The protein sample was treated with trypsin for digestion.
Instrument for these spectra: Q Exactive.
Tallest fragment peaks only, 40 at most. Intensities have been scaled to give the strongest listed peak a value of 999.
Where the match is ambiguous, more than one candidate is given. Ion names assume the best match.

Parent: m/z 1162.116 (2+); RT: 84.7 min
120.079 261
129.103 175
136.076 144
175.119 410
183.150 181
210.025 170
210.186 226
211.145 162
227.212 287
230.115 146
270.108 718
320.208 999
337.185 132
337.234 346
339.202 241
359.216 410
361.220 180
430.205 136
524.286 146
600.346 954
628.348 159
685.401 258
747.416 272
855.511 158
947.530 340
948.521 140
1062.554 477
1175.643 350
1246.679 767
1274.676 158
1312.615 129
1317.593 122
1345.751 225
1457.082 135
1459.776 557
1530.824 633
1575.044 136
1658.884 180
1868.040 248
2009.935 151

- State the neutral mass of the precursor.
  2322.217 Da. Working: subtract the proton mass 1.00728 from the m/z, then multiply by 2.

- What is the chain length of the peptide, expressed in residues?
  The peptide is 23 residues long.

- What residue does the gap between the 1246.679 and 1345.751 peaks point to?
  Measured gap 99.072 versus residue mass 99.068: a match to valine (V).

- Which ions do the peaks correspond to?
    600.346 y6
  1246.679 y12
  270.108 int PGD
  1530.824 y15
  1062.554 y10
  175.119 y1
  1175.643 y11
  947.530 y9
  747.416 y7
  120.079 imm. F
  339.202 int PLQ
  1345.751 y13
  183.150 int PL-CO
  361.220 y3
  1658.884 y16
  211.145 int PL
  524.286 int PLQAN
  230.115 int AAS

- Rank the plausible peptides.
  ANPGDPLQANVAIDSLFPAASVR (prob. 0.99)